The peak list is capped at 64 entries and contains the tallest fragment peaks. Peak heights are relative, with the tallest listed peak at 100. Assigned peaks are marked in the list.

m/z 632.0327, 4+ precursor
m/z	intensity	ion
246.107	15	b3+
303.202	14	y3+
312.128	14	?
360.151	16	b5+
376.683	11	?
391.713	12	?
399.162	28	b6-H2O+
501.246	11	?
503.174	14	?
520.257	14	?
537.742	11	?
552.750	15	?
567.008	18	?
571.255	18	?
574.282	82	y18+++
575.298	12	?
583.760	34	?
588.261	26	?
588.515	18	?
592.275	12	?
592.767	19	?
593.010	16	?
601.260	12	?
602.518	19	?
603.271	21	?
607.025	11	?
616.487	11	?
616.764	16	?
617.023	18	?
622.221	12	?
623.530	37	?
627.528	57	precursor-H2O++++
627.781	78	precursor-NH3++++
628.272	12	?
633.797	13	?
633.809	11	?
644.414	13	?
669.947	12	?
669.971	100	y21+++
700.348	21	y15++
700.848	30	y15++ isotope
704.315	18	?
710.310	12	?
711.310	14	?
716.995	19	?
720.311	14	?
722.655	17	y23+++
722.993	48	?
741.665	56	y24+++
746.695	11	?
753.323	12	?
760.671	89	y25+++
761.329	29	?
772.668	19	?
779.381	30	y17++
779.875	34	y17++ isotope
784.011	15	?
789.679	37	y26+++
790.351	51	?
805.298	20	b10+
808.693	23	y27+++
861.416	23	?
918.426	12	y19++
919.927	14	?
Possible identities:
* TGSGGGTGDDYGTHNTRGGGGMTGAVGK, 0.90
PTMs: none
Theoretical neutral mass: 2524.0997 Da
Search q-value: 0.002
From protein: Dehydrin DHN3 (DHN, A0A1S2Z0P8)
Position in protein: 76-103
Protein's organism: Cicer arietinum
Termini: one end was not made by the enzyme

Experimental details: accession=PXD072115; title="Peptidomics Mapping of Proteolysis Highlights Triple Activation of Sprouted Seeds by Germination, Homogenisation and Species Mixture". Spectrometer: timsTOF Pro.